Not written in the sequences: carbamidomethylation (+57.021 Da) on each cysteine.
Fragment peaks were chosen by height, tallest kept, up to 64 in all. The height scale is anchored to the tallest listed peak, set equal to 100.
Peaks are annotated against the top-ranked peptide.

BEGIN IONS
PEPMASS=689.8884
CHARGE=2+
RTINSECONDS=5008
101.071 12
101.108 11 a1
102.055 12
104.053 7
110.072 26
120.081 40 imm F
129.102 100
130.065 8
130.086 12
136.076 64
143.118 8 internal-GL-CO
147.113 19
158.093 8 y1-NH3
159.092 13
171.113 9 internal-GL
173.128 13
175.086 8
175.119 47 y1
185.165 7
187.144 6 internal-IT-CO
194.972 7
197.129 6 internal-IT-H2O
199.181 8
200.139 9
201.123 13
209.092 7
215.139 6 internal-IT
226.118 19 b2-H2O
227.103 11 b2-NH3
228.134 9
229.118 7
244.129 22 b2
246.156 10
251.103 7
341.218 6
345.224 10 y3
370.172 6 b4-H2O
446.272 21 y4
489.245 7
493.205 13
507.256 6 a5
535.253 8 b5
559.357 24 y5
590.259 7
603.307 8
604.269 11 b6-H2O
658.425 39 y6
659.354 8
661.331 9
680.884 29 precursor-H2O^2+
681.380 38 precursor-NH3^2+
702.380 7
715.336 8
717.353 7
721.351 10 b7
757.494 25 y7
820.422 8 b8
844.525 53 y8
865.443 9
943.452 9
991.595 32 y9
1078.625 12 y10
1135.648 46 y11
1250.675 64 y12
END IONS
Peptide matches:
- KDGSFSVVITGLR (0.99)
PTMs: none
Molecular formula: C61H103N17O19
Bonds covered: 11 of 12
Stretches of unproven order: G11-L12

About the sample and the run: The biological material was derived from Homo sapiens. Frag. method: HCD.